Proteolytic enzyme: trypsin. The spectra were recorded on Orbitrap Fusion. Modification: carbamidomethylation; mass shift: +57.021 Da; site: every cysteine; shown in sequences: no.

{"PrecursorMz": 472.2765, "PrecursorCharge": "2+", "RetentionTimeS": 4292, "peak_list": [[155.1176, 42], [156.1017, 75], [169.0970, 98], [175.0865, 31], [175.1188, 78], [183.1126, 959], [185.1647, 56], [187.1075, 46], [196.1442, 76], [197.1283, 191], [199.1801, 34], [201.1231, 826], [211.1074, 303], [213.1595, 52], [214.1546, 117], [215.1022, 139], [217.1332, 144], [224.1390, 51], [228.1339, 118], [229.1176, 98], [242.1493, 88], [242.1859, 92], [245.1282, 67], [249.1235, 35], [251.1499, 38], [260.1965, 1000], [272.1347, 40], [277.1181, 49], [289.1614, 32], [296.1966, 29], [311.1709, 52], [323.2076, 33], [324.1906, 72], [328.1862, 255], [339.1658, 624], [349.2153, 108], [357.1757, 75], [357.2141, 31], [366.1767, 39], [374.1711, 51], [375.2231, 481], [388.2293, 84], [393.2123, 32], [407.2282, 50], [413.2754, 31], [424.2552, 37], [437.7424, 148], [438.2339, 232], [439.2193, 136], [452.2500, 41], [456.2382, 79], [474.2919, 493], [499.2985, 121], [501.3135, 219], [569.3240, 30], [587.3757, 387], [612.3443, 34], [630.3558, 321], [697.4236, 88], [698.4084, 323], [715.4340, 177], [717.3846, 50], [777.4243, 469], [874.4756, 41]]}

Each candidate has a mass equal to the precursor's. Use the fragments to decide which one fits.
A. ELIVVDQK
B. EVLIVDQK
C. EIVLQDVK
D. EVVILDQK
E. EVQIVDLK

E

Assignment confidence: firm
Peak identities:
ion	m/z
int. IV-CO	185.1647
int. VD-CO	187.1075
a2	201.1231
b2-H2O	211.1074
int. IV	213.1595
int. QI-CO	214.1546
int. VD	215.1022
int. VQ	228.1339
b2	229.1176
int. QI	242.1493
y2-H2O	242.1859
y2	260.1965
int. IVD	328.1862
b3-H2O	339.1658
y6-H2O^2+	349.2153
b3	357.1757
y3-H2O	357.2141
y3	375.2231
b4-H2O	452.2500
y4	474.2919
b5	569.3240
y5	587.3757
y6-H2O	697.4236
y6-NH3	698.4084
y6	715.4340